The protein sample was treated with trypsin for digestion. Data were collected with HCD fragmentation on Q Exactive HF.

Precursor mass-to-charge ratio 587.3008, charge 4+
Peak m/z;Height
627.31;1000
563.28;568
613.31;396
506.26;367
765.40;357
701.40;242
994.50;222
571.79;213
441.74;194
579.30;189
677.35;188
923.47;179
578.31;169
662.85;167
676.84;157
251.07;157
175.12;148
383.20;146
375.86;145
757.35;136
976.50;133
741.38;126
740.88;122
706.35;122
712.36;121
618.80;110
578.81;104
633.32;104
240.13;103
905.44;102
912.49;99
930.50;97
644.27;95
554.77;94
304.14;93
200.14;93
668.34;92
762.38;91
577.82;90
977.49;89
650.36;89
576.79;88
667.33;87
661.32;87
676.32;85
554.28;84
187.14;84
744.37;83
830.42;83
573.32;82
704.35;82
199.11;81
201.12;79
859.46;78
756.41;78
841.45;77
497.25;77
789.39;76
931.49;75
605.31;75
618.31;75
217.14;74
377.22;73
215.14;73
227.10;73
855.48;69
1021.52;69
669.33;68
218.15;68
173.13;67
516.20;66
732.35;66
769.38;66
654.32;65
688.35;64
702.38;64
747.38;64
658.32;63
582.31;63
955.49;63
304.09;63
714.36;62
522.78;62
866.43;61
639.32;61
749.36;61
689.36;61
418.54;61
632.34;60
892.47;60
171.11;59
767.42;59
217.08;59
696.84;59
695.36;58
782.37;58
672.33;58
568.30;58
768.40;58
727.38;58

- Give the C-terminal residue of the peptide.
  Lysine [K].

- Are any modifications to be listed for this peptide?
  Yes. Mods: oxidation on M16.

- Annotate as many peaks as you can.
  [(668.34, "y5+"), (765.40, "y6+ +P"), (383.20, "y6++"), (923.47, "y8+ +GT"), (994.50, "y9+ +A"), (377.22, "b6++"), (441.74, "b7++ +E"), (506.26, "b8++ +E"), (563.28, "b9++ +N"), (375.86, "b9+++"), (627.31, "b10++ +Q"), (418.54, "b10+++"), (676.84, "b11++ +V"), (712.36, "b12++ +A"), (740.88, "b13++ +G"), (658.32, "b17+++"), (701.40, "y6-CH4SO+"), (930.50, "y9-CH4SO+"), (976.50, "y9-H2O+"), (497.25, "b8-H2O++"), (554.28, "b9-H2O++"), (618.80, "b10-NH3++"), (732.35, "b13-NH3++"), (171.11, "int VA"), (199.11, "int TP"), (554.77, "b9-H2O++ M+1"), (677.35, "b11++ M+1"), (741.38, "b13++ M+1")]

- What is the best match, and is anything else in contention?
  1. RRGHVFEENQVAGTPM(ox)FQVK 0.99